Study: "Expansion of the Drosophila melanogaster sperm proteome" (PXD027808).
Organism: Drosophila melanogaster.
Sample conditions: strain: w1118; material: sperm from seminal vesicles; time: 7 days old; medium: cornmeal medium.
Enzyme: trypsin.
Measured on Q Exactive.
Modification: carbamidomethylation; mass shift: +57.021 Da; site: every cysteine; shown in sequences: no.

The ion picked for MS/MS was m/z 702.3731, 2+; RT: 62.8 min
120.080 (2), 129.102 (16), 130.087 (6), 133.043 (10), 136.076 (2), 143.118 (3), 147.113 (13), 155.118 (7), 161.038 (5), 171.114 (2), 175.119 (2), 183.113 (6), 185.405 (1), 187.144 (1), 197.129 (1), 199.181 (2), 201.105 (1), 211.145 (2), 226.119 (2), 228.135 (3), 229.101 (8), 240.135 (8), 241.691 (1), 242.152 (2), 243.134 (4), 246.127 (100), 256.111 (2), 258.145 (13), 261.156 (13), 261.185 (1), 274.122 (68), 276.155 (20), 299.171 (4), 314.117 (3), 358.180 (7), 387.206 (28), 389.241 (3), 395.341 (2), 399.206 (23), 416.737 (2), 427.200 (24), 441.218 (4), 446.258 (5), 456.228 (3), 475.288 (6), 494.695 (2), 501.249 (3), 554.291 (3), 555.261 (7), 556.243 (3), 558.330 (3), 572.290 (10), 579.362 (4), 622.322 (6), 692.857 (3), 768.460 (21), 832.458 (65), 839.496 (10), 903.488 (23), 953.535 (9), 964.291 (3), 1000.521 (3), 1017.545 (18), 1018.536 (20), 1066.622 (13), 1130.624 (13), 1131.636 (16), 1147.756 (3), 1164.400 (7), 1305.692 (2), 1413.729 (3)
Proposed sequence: CLLNAPIM(ox)TINK, 0.99
Modified residues: oxidation on M8 | Chemical formula: C60H106N16O18S2 | Mass error: +0.3 ppm | Bonds covered: 8 of 11 | From protein: Male fertility factor kl3 (kl-3, A8Y5B7) | Order taken from the database: C1-L2, P6-I7, T9-I10
Fragment annotation:
129.102: y_1-H2O
130.087: y_1-NH3
133.043: a_1
147.113: y_1
211.145: internal PI
228.135: internal LN
246.127: a_2
256.111: b_2-H2O
261.156: y_2
274.122: b_2
299.171: internal LNA
358.180: internal PIM(ox)
387.206: b_3
416.737: y_7 2+
475.288: y_4
501.249: b_4
555.261: b_5-NH3
572.290: b_5
622.322: y_5
768.460: y_7-CH4SO
832.458: y_7
839.496: y_8-CH4SO
1000.521: y_9-NH3
1017.545: y_9
1066.622: y_10-CH4SO
1130.624: y_10
1131.636: y_10 isotope